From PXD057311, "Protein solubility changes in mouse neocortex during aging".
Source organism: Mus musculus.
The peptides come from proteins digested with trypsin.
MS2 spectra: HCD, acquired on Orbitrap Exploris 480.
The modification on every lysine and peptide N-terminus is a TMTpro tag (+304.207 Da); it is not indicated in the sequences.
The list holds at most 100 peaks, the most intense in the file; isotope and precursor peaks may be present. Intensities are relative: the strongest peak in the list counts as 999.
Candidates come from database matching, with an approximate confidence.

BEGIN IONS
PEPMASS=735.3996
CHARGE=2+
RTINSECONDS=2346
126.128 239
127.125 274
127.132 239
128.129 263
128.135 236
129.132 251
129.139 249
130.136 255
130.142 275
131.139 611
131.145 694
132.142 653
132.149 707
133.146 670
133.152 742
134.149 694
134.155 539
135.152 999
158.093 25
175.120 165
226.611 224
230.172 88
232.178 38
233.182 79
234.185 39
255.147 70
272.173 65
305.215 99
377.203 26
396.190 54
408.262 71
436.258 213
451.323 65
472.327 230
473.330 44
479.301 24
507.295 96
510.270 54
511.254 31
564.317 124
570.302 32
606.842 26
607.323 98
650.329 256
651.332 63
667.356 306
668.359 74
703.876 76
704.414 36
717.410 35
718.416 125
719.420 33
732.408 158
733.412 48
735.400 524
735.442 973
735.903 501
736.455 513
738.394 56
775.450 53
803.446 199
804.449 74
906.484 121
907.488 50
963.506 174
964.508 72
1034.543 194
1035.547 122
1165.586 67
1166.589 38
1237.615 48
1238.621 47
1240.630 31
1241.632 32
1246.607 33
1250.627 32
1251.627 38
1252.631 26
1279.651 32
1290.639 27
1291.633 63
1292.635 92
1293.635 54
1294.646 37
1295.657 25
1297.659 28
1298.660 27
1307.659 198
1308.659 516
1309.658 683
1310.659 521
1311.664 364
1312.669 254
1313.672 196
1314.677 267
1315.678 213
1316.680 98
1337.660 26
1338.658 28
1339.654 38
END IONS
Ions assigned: reporter ion at 126.128; reporter ion at 127.125; reporter ion at 127.132; reporter ion at 128.129; reporter ion at 128.135; reporter ion at 129.132; reporter ion at 129.139; reporter ion at 130.136; reporter ion at 130.142; reporter ion at 131.139; reporter ion at 131.145; reporter ion at 132.142; reporter ion at 132.149; reporter ion at 133.146; reporter ion at 133.152; reporter ion at 134.149; reporter ion at 134.155; reporter ion at 135.152; y_1-NH3 at 158.093; y_1 at 175.120; y_2-NH3 at 255.147; y_2 at 272.173; whole tag at 305.215; int PPGGS at 396.190; a_1 at 408.262; b_1 at 436.258; a_2 at 479.301; b_2 at 507.295; b_3 at 564.317; y_6 at 570.302; y_7-NH3 at 650.329; y_7-NH3 13C at 651.332; y_7 at 667.356; y_7 13C at 668.359; a_5 at 704.414; b_5 at 732.408; b_5 13C at 733.412; precursor²⁺ at 735.400; precursor²⁺ 13C at 735.903; y_8 at 738.394; a_6 at 775.450; b_6 at 803.446; b_6 13C at 804.449; y_10 at 906.484; y_10 13C at 907.488; y_11 at 963.506; y_11 13C at 964.508; y_12 at 1034.543; y_12 13C at 1035.547
Best match: MAGPAAPPGGSPR
Estimated probability: 99%
Modifications: only the fixed ones
Error: +4.4 ppm
Matched intensity: 65%
Bond coverage: 8 of 12
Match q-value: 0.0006
Source protein: Voltage-dependent P/Q-type calcium channel subunit alpha-1A (Cacna1a, P97445)
Position in protein: 2263-2275
Species: Mus musculus
Order not fixed by the main ion series: P4-A5, P8-S11